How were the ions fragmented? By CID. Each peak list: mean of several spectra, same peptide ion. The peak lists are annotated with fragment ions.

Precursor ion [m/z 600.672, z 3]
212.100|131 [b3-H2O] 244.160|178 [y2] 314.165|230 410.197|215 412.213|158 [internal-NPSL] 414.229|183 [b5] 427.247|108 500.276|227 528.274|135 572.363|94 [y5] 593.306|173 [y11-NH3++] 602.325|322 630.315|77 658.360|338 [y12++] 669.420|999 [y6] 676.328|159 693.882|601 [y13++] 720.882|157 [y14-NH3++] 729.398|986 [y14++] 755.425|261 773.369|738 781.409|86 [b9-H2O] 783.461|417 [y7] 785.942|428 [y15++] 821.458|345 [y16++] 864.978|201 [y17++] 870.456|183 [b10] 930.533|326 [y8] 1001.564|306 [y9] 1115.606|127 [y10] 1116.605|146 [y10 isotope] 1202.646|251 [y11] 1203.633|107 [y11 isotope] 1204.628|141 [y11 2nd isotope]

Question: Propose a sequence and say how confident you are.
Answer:
#1 ASALAALSNAFNPSLKPK [99%]

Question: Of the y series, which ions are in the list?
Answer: y2, y5, y6, y7, y8, y9, y10, y11, y12, y13, y14, y15, y16 and y17.